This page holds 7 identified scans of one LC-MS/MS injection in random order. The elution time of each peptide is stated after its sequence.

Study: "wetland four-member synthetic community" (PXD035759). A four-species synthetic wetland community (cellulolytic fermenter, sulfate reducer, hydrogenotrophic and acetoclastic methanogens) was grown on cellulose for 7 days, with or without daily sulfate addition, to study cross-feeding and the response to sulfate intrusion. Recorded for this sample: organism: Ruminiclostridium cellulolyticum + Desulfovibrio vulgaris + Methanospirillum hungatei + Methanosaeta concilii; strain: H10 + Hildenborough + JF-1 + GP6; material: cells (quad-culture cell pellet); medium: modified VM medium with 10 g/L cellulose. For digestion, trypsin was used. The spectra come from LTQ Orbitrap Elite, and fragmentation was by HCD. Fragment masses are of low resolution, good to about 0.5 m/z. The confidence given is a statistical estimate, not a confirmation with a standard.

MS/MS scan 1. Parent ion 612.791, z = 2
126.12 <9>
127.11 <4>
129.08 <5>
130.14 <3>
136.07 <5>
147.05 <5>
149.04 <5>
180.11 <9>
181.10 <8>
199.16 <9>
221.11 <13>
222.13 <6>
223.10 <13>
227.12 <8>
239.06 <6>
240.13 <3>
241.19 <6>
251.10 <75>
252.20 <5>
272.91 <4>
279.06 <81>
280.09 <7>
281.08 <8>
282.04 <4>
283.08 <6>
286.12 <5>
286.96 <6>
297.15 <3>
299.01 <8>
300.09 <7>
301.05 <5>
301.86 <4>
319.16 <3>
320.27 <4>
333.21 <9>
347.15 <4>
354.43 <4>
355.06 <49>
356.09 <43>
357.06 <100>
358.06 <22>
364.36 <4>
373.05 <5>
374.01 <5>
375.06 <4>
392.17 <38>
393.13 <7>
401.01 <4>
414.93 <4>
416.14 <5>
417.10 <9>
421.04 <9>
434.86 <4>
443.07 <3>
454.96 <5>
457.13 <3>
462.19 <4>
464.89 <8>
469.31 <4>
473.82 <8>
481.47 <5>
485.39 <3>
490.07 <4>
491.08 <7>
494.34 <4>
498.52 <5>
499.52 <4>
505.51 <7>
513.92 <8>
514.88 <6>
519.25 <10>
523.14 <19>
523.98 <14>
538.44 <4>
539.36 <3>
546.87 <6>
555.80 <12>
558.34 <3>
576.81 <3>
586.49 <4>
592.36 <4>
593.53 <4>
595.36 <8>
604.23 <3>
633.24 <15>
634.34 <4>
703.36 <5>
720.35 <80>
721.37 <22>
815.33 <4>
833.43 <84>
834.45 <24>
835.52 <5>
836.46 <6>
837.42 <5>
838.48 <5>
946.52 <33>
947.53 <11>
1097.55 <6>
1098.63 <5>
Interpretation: DYLLSNGEGEK
Confidence: 99%
Marked peaks: 147.05 [y1], 333.21 [y3], 462.19 [y4], 519.25 [y5], 633.24 [y6], 720.35 [y7], 833.43 [y8], 417.10 [y8++], 946.52 [y9], 279.06 [b2], 392.17 [b3], 592.36 [b5], 129.08 [y1-H2O], 464.89 [y9-H2O++], 251.10 [a2], 136.07 [imm. Y], 393.13 [b3 isotope], 634.34 [y6 isotope], 721.37 [y7 isotope], 834.45 [y8 isotope], 947.53 [y9 isotope]
Eluted at 22.7 min

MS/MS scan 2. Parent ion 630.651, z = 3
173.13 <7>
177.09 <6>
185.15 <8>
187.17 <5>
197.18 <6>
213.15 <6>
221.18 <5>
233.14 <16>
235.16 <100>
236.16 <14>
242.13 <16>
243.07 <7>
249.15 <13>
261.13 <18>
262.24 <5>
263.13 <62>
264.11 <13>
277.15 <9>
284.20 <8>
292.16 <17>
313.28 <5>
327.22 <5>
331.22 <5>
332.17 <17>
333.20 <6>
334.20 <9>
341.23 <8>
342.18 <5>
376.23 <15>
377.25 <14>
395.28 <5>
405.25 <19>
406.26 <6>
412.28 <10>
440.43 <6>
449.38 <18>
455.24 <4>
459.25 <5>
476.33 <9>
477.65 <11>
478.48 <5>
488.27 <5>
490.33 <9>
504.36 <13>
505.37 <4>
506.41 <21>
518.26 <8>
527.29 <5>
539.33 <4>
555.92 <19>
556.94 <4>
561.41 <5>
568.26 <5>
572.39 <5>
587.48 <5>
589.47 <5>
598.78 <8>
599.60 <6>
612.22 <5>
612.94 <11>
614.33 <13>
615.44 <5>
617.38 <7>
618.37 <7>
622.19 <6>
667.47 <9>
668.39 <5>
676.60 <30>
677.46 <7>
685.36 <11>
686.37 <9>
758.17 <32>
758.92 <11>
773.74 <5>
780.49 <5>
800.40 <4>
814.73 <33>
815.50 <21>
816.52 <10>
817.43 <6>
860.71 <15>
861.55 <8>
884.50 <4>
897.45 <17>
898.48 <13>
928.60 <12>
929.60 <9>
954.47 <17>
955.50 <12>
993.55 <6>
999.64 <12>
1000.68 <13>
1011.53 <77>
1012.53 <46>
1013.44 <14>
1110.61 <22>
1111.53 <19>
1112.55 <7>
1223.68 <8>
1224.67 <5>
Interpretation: YVLYGALVGGPDASDQHK
Confidence: 99%
Marked peaks: 284.20 [y2], 412.28 [y3], 527.29 [y4], 614.33 [y5], 685.36 [y6], 800.40 [y7], 897.45 [y8], 449.38 [y8++], 954.47 [y9], 477.65 [y9++], 1011.53 [y10], 506.41 [y10++], 1110.61 [y11], 555.92 [y11++], 1223.68 [y12], 676.60 [y14++], 758.17 [y15++], 814.73 [y16++], 263.13 [b2], 376.23 [b3], 539.33 [b4], 780.49 [b7], 993.55 [b10], 395.28 [y3-NH3], 488.27 [b10-H2O++], 235.16 [a2], 667.47 [b6 or y14-H2O++], 615.44 [y5 isotope], 955.50 [y9 isotope], 1012.53 [y10 isotope], 1111.53 [y11 isotope], 1224.67 [y12 isotope]
Eluted at 37.5 min

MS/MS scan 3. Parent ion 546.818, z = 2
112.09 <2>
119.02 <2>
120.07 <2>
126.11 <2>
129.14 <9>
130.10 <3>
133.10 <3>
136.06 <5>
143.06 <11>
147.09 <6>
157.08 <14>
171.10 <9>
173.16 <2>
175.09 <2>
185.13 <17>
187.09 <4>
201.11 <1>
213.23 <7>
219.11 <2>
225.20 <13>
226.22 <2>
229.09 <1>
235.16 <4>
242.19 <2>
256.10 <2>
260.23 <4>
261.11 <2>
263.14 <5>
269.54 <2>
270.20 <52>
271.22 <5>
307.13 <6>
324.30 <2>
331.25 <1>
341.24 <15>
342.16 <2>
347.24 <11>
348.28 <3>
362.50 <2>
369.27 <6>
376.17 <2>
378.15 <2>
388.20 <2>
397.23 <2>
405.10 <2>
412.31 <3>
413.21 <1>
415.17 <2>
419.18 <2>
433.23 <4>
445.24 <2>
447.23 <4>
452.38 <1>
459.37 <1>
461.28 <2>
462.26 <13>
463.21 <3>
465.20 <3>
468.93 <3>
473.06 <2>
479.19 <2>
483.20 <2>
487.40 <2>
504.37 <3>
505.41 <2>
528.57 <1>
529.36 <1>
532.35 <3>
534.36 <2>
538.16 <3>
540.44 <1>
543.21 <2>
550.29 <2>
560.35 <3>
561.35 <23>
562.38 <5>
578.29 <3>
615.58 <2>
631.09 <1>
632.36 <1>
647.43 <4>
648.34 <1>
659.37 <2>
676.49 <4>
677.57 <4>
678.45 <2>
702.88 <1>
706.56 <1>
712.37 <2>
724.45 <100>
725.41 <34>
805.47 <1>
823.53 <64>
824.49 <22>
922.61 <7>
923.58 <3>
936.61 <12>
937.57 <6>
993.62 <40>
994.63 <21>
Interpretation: VGLVYVDSLK
Confidence: 99%
Marked peaks: 147.09 [y1], 260.23 [y2], 347.24 [y3], 462.26 [y4], 561.35 [y5], 724.45 [y6], 823.53 [y7], 412.31 [y7++], 936.61 [y8], 468.93 [y8++], 993.62 [y9], 157.08 [b2], 270.20 [b3], 369.27 [b4], 532.35 [b5], 341.24 [a4], 504.37 [a5], 129.14 [a2 or y1-H2O], 136.06 [imm. Y], 463.21 [y4 isotope], 562.38 [y5 isotope], 725.41 [y6 isotope], 824.49 [y7 isotope], 937.57 [y8 isotope], 994.63 [y9 isotope]
Eluted at 35.9 min

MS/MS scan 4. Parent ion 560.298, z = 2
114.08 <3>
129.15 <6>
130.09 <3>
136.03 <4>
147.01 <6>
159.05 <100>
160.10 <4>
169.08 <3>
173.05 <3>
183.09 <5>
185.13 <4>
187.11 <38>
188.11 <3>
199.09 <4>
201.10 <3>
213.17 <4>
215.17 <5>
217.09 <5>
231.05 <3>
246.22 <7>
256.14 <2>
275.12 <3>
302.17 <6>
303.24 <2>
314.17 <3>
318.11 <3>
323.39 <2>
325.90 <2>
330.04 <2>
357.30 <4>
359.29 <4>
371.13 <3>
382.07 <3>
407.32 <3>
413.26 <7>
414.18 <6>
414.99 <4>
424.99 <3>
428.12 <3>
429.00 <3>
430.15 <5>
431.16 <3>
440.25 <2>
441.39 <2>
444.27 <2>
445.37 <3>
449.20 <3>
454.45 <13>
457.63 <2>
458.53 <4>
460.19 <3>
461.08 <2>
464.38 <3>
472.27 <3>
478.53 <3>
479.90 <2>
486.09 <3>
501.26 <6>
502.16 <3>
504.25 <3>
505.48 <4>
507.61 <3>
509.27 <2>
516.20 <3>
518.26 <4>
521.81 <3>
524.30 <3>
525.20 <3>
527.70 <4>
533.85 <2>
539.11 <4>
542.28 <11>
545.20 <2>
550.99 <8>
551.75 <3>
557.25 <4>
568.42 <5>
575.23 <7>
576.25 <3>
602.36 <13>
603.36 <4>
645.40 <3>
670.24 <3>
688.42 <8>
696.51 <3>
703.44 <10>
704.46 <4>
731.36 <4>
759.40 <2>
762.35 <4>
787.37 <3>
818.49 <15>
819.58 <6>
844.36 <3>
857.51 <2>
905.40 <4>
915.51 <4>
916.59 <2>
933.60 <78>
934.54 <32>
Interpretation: SVDDTTAAIVK
Confidence: 99%
Marked peaks: 246.22 [y2], 359.29 [y3], 602.36 [y6], 703.44 [y7], 818.49 [y8], 933.60 [y9], 187.11 [b2], 302.17 [b3], 518.26 [b5], 129.15 [y1-H2O], 413.26 [y4-NH3], 915.51 [y9-H2O], 169.08 [b2-H2O], 159.05 [a2], 603.36 [y6 isotope], 704.46 [y7 isotope], 819.58 [y8 isotope], 916.59 [y9-H2O isotope], 934.54 [y9 isotope]
Eluted at 19.4 min

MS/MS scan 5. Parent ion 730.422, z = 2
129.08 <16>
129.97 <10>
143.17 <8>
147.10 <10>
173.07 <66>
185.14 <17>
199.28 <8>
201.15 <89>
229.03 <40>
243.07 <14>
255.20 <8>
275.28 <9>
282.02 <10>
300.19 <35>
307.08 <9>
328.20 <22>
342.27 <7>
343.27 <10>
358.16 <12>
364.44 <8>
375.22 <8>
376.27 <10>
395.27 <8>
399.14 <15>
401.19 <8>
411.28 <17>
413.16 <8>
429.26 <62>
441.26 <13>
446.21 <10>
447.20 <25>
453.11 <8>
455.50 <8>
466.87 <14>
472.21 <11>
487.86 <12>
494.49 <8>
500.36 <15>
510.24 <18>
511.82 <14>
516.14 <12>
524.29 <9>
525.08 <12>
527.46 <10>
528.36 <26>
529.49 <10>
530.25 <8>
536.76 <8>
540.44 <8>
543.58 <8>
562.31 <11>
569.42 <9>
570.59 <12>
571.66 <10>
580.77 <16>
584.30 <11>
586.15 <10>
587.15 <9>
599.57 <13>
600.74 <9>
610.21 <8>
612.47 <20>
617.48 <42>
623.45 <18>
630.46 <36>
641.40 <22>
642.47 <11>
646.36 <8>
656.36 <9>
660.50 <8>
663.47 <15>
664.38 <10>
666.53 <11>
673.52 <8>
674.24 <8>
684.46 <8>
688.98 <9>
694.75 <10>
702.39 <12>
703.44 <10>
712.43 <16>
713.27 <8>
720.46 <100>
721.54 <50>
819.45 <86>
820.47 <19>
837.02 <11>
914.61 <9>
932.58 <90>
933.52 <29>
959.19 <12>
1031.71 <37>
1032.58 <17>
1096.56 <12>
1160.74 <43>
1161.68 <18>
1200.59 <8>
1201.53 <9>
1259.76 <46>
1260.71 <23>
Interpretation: TVVEVLVGTDATKK
Confidence: 99%
Marked peaks: 147.10 [y1], 275.28 [y2], 376.27 [y3], 447.20 [y4], 562.31 [y5], 663.47 [y6], 720.46 [y7], 819.45 [y8], 932.58 [y9], 466.87 [y9++], 1031.71 [y10], 1160.74 [y11], 1259.76 [y12], 630.46 [y12++], 201.15 [b2], 300.19 [b3], 429.26 [b4], 528.36 [b5], 641.40 [b6], 646.36 [y6-NH3], 702.39 [y7-H2O], 914.61 [y9-H2O], 411.28 [b4-H2O], 510.24 [b5-H2O], 623.45 [b6-H2O], 173.07 [a2], 500.36 [a5], 401.19 [a4 or y8-H2O++], 529.49 [b5 isotope], 642.47 [b6 isotope], 820.47 [y8 isotope], 933.52 [y9 isotope], 1032.58 [y10 isotope], 1161.68 [y11 isotope], 1260.71 [y12 isotope]
Eluted at 27.1 min

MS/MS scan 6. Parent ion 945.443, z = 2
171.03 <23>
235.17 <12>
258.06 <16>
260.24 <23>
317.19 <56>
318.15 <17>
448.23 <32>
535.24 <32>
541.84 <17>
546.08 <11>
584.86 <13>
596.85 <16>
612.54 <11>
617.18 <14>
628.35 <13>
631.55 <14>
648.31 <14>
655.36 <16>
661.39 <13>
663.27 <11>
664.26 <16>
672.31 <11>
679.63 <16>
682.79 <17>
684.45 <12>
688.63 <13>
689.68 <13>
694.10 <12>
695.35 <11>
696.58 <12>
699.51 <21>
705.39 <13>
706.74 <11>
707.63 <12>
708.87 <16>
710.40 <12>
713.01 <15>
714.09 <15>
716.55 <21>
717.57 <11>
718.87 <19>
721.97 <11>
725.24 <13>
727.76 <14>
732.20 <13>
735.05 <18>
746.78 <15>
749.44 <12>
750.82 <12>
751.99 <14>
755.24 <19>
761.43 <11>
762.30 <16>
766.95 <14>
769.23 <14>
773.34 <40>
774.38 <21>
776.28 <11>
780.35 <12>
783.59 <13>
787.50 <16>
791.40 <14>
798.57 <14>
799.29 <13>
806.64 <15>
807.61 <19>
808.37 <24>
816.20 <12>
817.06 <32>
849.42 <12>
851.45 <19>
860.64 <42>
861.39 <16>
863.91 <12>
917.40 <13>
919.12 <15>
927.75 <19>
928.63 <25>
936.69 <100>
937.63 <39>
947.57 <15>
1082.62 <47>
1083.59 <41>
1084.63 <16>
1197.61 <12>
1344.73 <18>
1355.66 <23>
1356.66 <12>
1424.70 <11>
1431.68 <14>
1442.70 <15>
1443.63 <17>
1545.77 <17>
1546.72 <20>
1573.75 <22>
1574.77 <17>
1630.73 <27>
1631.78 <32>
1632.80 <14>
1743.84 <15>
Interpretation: GLSSNSFDGRGNYSMGIK
Confidence: 99%
Marked peaks: 260.24 [y2], 317.19 [y3], 448.23 [y4], 535.24 [y5], 1082.62 [y10], 541.84 [y10++], 1197.61 [y11], 1344.73 [y12], 1431.68 [y13], 716.55 [y13++], 1545.77 [y14], 773.34 [y14++], 817.06 [y15++], 860.64 [y16++], 171.03 [b2], 258.06 [b3], 808.37 [b8], 1355.66 [b13], 1442.70 [b14], 1573.75 [b15], 1630.73 [b16], 1743.84 [b17], 791.40 [b8-NH3], 1424.70 [b14-H2O], 780.35 [a8], 851.45 [y8-H2O or y16-H2O++], 936.69 [precursor-H2O++], 1083.59 [y10 isotope], 1356.66 [b13 isotope], 1546.72 [y14 isotope], 1574.77 [b15 isotope], 1631.78 [b16 isotope]
Eluted at 31.2 min

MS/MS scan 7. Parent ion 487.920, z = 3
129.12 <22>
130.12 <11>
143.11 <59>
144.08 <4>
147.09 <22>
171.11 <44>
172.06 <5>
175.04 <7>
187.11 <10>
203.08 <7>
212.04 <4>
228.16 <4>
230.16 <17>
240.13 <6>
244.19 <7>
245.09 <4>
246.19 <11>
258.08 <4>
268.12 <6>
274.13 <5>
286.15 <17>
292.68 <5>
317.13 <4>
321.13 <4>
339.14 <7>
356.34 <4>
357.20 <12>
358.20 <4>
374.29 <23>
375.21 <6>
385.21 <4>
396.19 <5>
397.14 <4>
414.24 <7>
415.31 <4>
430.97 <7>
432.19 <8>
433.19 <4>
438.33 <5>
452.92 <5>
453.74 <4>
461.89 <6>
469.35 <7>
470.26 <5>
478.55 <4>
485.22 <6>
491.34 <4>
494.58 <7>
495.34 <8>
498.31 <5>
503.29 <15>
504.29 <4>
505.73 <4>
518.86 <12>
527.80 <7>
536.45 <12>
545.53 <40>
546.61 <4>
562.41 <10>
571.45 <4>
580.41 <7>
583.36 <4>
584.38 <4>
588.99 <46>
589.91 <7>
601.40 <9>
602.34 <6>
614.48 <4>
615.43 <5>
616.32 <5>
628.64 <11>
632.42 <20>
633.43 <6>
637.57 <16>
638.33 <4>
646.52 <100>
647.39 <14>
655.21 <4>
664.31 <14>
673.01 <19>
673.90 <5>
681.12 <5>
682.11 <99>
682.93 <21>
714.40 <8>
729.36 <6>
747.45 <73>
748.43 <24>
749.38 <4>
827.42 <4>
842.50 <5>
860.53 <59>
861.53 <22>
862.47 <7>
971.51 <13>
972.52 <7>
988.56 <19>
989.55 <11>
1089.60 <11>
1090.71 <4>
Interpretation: VADSTQIDEEKVK
Confidence: 99%
Marked peaks: 147.09 [y1], 246.19 [y2], 374.29 [y3], 503.29 [y4], 632.42 [y5], 747.45 [y6], 860.53 [y7], 988.56 [y8], 1089.60 [y9], 545.53 [y9++], 588.99 [y10++], 646.52 [y11++], 682.11 [y12++], 171.11 [b2], 286.15 [b3], 129.12 [y1-H2O], 228.16 [y2-H2O], 971.51 [y8-NH3], 637.57 [y11-H2O++], 673.01 [y12-H2O++], 268.12 [b3-H2O], 143.11 [a2], 536.45 [y9-H2O++ or b10-NH3++], 375.21 [y3 isotope], 504.29 [y4 isotope], 633.43 [y5 isotope], 748.43 [y6 isotope], 861.53 [y7 isotope], 972.52 [y8-NH3 isotope], 989.55 [y8 isotope], 1090.71 [y9 isotope]
Eluted at 14.0 min